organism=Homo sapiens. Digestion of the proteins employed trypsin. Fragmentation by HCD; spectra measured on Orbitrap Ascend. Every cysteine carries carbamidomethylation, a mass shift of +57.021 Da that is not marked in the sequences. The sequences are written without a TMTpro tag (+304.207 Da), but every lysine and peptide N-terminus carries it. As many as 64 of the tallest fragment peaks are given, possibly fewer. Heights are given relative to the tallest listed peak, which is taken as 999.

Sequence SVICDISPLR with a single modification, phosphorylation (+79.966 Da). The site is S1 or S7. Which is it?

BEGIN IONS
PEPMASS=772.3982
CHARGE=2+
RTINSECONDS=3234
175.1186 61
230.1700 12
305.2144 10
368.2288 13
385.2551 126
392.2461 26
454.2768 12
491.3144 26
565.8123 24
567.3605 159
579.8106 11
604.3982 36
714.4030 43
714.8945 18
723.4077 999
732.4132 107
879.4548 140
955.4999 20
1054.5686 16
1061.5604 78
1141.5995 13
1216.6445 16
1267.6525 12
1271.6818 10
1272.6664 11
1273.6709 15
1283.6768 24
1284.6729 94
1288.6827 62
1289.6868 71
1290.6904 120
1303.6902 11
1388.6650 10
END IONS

The position is S7, as in SVICDIS(ph)PLR. Judged by b2 at 491.3144, b3 at 604.3982 and b5 at 879.4548, the fit is to S7 and not to S1.

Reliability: 99%
Fragment annotation: y1 at 175.1186 | y3 at 385.2551 | b1 at 392.2461 | b2 at 491.3144 | b3 at 604.3982 | b5 at 879.4548 | y3-NH3 at 368.2288 | y4-H3PO4 at 454.2768 | y5-H3PO4 at 567.3605 | y8-H3PO4 at 955.4999 | y9-H3PO4 at 1054.5686 | b7-H3PO4 at 1061.5604 | precursor-H3PO4^2 at 723.4077 | whole tag at 305.2144